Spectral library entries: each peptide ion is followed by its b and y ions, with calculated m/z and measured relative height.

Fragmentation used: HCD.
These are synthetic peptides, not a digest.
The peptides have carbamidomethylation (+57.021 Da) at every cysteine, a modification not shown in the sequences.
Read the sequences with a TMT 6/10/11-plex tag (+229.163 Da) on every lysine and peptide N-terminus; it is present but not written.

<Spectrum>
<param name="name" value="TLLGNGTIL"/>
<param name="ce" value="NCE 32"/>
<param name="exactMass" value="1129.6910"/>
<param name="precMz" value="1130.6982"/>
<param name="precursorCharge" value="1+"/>
<Mz>999.604 886.520 785.472 728.450 614.407 557.386 444.302 331.218</Mz>
<rel_int>56 88 36 50 45 93 100 52</rel_int>
<label>"b8" "b7" "b6" "b5" "b4" "b3" "b2" "b1"</label>
</Spectrum>

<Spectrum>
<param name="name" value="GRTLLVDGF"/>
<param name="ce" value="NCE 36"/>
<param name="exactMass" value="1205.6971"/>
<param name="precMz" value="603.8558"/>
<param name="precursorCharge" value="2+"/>
<Mz>1041.625 984.604 869.577 770.509 657.424 544.340 521.316 492.806 443.293 435.292 385.758 338.135 329.216 223.108 166.086</Mz>
<rel_int>2 7 4 11 4 1 10 100 2 12 13 3 6 10 13</rel_int>
<label>"b8" "b7" "b6" "b5" "b4" "b3" "b8^2+" "b7^2+" "b2" "b6^2+" "b5^2+" "y3" "b4^2+" "y2" "y1"</label>
</Spectrum>

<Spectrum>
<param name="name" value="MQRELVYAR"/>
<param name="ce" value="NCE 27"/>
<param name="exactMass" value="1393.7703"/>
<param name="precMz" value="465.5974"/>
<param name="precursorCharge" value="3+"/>
<Mz>621.372 610.837 575.318 508.288 493.786 444.252 409.219 387.710 323.189 175.119</Mz>
<rel_int>33 100 67 67 67 100 67 33 100 100</rel_int>
<label>"y5" "b8^2+" "b7^2+" "y4" "b6^2+" "b5^2+" "y3" "b4^2+" "b3^2+" "y1"</label>
</Spectrum>

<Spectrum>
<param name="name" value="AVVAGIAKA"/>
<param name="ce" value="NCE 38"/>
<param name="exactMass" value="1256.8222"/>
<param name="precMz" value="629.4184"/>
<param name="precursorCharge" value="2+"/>
<Mz>957.629 858.561 811.524 759.493 740.487 688.456 631.434 627.403 584.895 570.381 518.350 499.344 447.313 400.276 301.207</Mz>
<rel_int>28 51 20 67 34 56 12 42 36 50 44 73 36 100 88</rel_int>
<label>"y8" "y7" "b7" "y6" "b6" "y5" "y4" "b5" "b8^2+" "b4" "y3" "b3" "y2" "b2" "b1"</label>
</Spectrum>

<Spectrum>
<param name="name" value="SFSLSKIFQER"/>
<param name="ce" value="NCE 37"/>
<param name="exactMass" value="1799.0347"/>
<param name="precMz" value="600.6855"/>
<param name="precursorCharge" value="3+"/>
<Mz>1136.662 813.469 751.419 748.948 742.427 692.373 684.918 668.893 664.387 625.377 611.384 579.289 568.835 554.842 551.303 525.319 464.271 432.220 317.202 304.162 175.119</Mz>
<rel_int>2 35 2 18 16 5 19 11 6 3 33 8 6 50 11 3 8 4 19 4 100</rel_int>
<label>"y7" "b10^2+" "b5" "b9^2+" "y10^2+" "y5" "b8^2+" "y9^2+" "b4" "y8^2+" "b7^2+" "y4" "y7^2+" "b6^2+" "b3" "y6^2+" "b2" "y3" "b1" "y2" "y1"</label>
</Spectrum>

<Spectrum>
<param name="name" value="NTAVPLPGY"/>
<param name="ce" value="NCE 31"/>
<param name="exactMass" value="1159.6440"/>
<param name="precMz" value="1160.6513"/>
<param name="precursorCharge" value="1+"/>
<Mz>979.577 825.503 712.419 645.361 615.366 546.292 516.298 445.261 344.213 336.155</Mz>
<rel_int>1 23 7 1 100 3 69 11 4 20</rel_int>
<label>"b8" "b6" "b5" "y6" "b4" "y5" "b3" "b2" "b1" "y3"</label>
</Spectrum>

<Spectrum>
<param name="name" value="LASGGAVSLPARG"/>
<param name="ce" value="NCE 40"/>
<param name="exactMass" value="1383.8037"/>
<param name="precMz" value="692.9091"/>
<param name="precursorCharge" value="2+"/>
<Mz>1042.564 985.588 971.527 884.495 872.504 827.473 785.472 770.452 699.415 686.403 655.393 615.366 600.346 558.345 513.314 501.323 414.291 400.230 343.254 303.178 232.140</Mz>
<rel_int>64 12 35 20 56 11 39 4 7 88 5 44 16 12 15 19 49 55 100 4 9</rel_int>
<label>"y12" "b9" "y11" "y10" "b8" "y9" "b7" "y8" "y7" "b6" "b12^2+" "b5" "y6" "b4" "y5" "b3" "b2" "y4" "b1" "y3" "y2"</label>
</Spectrum>

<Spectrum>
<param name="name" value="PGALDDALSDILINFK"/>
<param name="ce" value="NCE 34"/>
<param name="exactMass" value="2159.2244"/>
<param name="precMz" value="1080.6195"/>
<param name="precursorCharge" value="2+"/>
<Mz>1477.846 1410.768 1362.819 1297.684 1184.600 1178.698 1091.666 1069.573 982.541 976.639 869.457 863.555 798.419 750.471 683.393 637.387 568.366 523.344 455.282 384.244 376.276</Mz>
<rel_int>6 13 16 14 38 13 8 11 23 31 30 23 93 41 66 100 28 41 49 19 60</rel_int>
<label>"y11" "b12" "y10" "b11" "b10" "y8" "y7" "b9" "b8" "y6" "b7" "y5" "b6" "y4" "b5" "y3" "b4" "y2" "b3" "b2" "y1"</label>
</Spectrum>

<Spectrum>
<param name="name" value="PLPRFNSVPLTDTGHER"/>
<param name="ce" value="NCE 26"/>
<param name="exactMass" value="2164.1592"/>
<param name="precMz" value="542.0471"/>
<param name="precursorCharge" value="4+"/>
<Mz>1140.673 1041.604 1025.501 928.448 862.980 815.364 783.946 726.432 714.317 675.908 664.356 619.366 599.290 570.840 521.306 513.254 498.242 477.790 441.220 440.307 408.186 357.662 304.162 300.148 249.625 221.114 175.119</Mz>
<rel_int>6 3 7 6 3 32 24 8 31 36 2 12 24 100 58 6 24 5 8 3 8 3 6 18 7 9 11</rel_int>
<label>"b8" "b7" "y9" "y8" "b14^2+" "y7" "b12^2+" "b11^2+" "y6" "b10^2+" "b16^3+" "b9^2+" "y5" "b8^2+" "b7^2+" "y9^2+" "y4" "b6^2+" "y3" "b2" "y7^2+" "y6^2+" "y2" "y5^2+" "y4^2+" "y3^2+" "y1"</label>
</Spectrum>

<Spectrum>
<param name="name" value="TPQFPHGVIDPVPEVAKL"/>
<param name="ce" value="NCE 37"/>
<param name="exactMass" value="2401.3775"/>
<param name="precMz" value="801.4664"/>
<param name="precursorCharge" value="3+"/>
<Mz>1321.710 1309.793 1206.683 1196.709 1093.599 1081.682 994.531 984.629 937.509 885.561 801.974 800.450 788.508 759.419 709.885 703.398 661.359 659.465 603.845 560.397 556.329 547.303 497.769 489.360 469.258 443.284 331.218</Mz>
<rel_int>3 2 1 5 2 16 2 3 3 55 3 2 5 2 3 42 43 14 9 19 24 41 100 13 46 8 14</rel_int>
<label>"b10" "y10" "b9" "y9" "b8" "y8" "b7" "y7" "b6" "y6" "y13^2+" "b5" "y5" "b12^2+" "b11^2+" "b4" "b10^2+" "y4" "b9^2+" "y3" "b3" "b8^2+" "b7^2+" "y2" "b6^2+" "y6^2+" "b1"</label>
</Spectrum>

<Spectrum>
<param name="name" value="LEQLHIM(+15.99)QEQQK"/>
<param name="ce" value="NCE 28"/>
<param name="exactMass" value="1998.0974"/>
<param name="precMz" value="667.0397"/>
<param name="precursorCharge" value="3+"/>
<Mz>1149.614 1036.529 963.582 889.494 850.498 812.422 761.435 748.392 713.440 684.363 643.840 632.393 619.842 600.355 575.310 555.813 518.768 504.334 482.295 472.297 445.251 425.753 376.276</Mz>
<rel_int>6 17 8 29 31 7 26 15 38 38 11 39 20 10 12 40 11 27 34 3 2 100 30</rel_int>
<label>"y7" "y6" "b6" "y5" "b5" "b11^2+" "y4" "b10^2+" "b4" "b9^2+" "y8^2+" "y3" "b8^2+" "b3" "y7^2+" "b7^2+" "y6^2+" "y2" "b6^2+" "b2" "y5^2+" "b5^2+" "y1"</label>
</Spectrum>

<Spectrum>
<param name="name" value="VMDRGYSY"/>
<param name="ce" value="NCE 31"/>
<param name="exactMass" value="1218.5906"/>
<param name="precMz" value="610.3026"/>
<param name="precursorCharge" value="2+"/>
<Mz>951.492 891.367 760.326 731.407 645.299 575.306 519.766 476.250 460.279 394.718 366.207 329.239 269.113 182.081</Mz>
<rel_int>4 61 11 4 96 100 53 18 18 14 54 42 73 50</rel_int>
<label>"b6" "y7" "y6" "b4" "y5" "b3" "b7^2+" "b6^2+" "b2" "b5^2+" "b4^2+" "b1" "y2" "y1"</label>
</Spectrum>

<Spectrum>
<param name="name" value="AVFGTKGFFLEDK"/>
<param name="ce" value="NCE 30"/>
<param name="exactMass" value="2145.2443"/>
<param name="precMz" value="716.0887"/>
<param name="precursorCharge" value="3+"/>
<Mz>1084.588 1027.566 923.529 885.995 880.498 873.995 828.482 800.461 763.960 733.429 721.426 707.418 633.884 620.345 560.350 547.344 531.839 491.303 400.276 376.276 301.207</Mz>
<rel_int>16 6 35 100 23 45 35 13 29 23 10 45 42 19 13 6 26 19 32 84 32</rel_int>
<label>"y7" "y6" "y12^2+" "b12^2+" "y5" "y11^2+" "b11^2+" "y10^2+" "b10^2+" "y4" "y8^2+" "b9^2+" "b8^2+" "y3" "b7^2+" "b3" "b6^2+" "y2" "b2" "y1" "b1"</label>
</Spectrum>